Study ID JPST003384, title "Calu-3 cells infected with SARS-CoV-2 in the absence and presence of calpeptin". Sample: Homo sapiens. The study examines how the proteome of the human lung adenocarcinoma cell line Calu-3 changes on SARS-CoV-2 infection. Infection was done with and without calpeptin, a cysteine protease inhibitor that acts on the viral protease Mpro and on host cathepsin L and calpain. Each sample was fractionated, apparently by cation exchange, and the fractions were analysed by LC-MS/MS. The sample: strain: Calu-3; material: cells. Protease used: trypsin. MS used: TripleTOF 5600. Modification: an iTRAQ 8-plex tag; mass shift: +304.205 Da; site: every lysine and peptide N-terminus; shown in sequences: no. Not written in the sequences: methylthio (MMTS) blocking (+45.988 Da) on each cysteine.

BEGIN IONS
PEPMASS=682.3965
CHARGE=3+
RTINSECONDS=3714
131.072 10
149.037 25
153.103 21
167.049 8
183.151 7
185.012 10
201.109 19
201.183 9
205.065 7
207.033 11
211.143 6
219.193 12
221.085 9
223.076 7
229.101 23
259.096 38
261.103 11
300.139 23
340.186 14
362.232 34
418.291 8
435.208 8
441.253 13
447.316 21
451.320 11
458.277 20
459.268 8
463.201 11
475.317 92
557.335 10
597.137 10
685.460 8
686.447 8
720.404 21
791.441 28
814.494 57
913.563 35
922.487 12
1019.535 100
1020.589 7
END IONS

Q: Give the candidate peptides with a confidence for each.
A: {"GIPIEVIPMAYVPVSR": "confident, 99%"}

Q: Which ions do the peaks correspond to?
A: [(1019.535, "y9"), (475.317, "b2"), (814.494, "b5"), (913.563, "b6"), (362.232, "b1"), (791.441, "y7"), (300.139, "internal PMA"), (229.101, "internal PM"), (720.404, "y6"), (447.316, "a2"), (458.277, "y4"), (340.186, "internal PIE"), (441.253, "y4-NH3"), (922.487, "y8"), (463.201, "internal PMAY"), (557.335, "y5"), (685.460, "b4"), (183.151, "internal IP-CO"), (211.143, "internal IP")]